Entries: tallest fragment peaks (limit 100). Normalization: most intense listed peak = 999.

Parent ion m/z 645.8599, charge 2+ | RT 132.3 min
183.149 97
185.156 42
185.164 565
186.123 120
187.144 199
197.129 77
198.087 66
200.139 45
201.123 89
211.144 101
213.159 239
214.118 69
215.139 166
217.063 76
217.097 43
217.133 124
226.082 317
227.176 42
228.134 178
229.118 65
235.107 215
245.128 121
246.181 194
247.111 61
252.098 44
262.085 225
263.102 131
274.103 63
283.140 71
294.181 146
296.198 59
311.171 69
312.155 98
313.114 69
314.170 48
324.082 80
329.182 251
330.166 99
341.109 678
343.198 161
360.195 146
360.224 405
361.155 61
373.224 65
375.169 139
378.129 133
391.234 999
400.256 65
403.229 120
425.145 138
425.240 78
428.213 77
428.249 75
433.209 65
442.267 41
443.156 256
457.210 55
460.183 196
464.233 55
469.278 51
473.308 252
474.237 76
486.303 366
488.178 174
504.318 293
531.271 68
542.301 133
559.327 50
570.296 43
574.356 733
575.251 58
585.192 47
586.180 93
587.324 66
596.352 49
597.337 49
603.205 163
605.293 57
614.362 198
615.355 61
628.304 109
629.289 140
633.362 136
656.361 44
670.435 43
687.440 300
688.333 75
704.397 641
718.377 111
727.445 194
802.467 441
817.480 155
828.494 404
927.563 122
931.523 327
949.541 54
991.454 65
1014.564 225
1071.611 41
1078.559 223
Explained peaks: 185.164 a2; 213.159 b2; 294.181 y2; 296.198 b3-64; 314.170 internal IAE; 360.195 b3; 361.155 internal VM[Oxidation]N; 373.224 y3-18; 375.169 internal M[Oxidation]NI; 391.234 y3; 428.213 internal NIAE; 457.210 b4-17; 474.237 b4; 486.303 y4-18; 504.318 y4; 531.271 y9-17(2+); 559.327 a5; 570.296 b5-17; 587.324 b5; 615.355 y5-18; 633.362 y5; 704.397 y6; 817.480 y7; 931.523 y8; 1014.564 y9-64; 1078.559 y9
Peptide candidates: {"LVM[Oxidation]NIAELPFK": "high"}
Modified residues: oxidation on M3
Chemical formula: C60H99N13O16S
Error: -0.1 ppm
Cleavages seen: 8 of 10
From protein: Sulfide dehydrogenase, flavoprotein subunit, putative (CT1025, Q8KDM1)
Residues: 148-158
Protein's organism: Chlorobaculum tepidum
Order not shown by the fragments: L1-V2, F10-K11

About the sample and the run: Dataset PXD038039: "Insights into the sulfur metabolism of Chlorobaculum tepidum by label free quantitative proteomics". Organism of origin: Chlorobaculum tepidum TLS. Lysis in S-TRAP buffer, TCEP/IAA, S-TRAP digestion, C18 desalting; nanoLC (C18, 45 min gradient for globules, 180 min for cells) on Orbitrap Fusion Lumos, DDA, HCD. Recorded for this sample: material: whole cell lysate; time: 40 hours post incubation. The peptides come from proteins digested with trypsin. Fragmentation was done with HCD.